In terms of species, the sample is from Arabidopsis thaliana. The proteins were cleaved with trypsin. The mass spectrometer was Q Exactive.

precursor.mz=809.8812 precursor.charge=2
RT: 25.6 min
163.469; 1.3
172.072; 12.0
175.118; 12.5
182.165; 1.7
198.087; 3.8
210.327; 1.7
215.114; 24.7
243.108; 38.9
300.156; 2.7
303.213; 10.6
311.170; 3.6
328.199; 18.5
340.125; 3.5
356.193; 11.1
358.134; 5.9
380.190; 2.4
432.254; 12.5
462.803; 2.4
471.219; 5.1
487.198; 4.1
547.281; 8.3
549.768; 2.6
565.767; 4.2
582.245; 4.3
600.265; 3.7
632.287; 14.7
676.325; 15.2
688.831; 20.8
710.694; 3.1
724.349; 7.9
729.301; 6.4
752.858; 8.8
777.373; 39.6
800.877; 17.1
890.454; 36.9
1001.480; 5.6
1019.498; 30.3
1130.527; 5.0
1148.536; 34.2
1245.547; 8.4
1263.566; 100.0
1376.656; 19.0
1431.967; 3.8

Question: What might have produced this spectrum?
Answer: GGGAIDEELTEDEKR
Certainty: 0.99

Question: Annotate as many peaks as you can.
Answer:
mz,ion
1263.566,y10
777.373,y6
243.108,b4
890.454,y7
1148.536,y9
1019.498,y8
215.114,a4
688.831,y11²⁺
1376.656,y11
328.199,a5
800.877,p-H2O²⁺
676.325,y5
632.287,y10²⁺
175.118,y1
432.254,y3
172.072,b3
356.193,b5
303.213,y2
752.858,y13²⁺
1245.547,y10-H2O
547.281,y4
724.349,y12²⁺
729.301,b8
1001.480,y8-H2O
471.219,b6
1130.527,y9-H2O
582.245,b7-H2O
565.767,y9-H2O²⁺
600.265,b7
300.156,internal AID

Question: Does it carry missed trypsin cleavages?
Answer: 1 skipped, after K14.

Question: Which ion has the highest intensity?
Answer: Ion y10 is the peak at m/z 1263.566: the last 10 residues (DEELTEDEKR), charge 1+.